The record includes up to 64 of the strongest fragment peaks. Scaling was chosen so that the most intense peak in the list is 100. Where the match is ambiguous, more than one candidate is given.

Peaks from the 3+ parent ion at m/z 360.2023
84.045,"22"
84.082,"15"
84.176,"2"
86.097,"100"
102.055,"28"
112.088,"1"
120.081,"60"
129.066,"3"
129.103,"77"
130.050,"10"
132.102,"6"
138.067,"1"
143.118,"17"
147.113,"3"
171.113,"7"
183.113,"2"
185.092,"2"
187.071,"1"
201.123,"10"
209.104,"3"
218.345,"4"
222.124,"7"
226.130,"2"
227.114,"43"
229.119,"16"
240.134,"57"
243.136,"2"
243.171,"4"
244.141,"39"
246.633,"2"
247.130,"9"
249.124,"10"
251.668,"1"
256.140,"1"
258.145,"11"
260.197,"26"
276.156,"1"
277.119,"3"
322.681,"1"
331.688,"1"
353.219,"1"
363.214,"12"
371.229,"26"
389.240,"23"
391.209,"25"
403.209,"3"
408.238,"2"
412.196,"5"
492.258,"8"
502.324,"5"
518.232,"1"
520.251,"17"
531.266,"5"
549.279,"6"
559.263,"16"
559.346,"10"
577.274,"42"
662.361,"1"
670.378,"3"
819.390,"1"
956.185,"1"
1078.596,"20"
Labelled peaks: y1 (132.102) | y2 (260.197) | y3 (389.240) | y4 (502.324) | y4++ (251.668) | y5 (559.346) | b2 (244.141) | b3 (391.209) | b4 (520.251) | b5 (577.274) | y2-NH3 (243.171) | y3-H2O (371.229) | y6-H2O (670.378) | b2-H2O (226.130) | b2-NH3 (227.114) | b5-H2O (559.263) | a3 (363.214) | a4 (492.258) | a5 (549.279) | precursor (1078.596) | internal GL-CO (143.118) | internal GL (171.113) | internal EG (187.071) | internal EK-H2O (240.134) | internal LE (243.136) | internal FE-CO (249.124) | internal EK (258.145) | internal FE (277.119) | imm. E-H2O (84.045) | imm. K-NH3 (84.082) | imm. L/I (86.097) | imm. E (102.055) | imm. R-NH3 (112.088) | imm. F (120.081)
Possible sequences:
  SRFEGLEKI: 99%
Molecular formula: C48H79N13O15
Calculated mass: 1077.5819 Da
Matched intensity: 79%
Measured neutral mass: 1077.585 Da
Residues the ladder does not order: S1-R2

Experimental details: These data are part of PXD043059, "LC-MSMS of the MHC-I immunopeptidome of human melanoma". The sample was obtained from Homo sapiens. The sample: extract: MHC class I immunoprecipitated peptides. No protease digestion was performed before the peptides were measured. Recorded on orbitrap.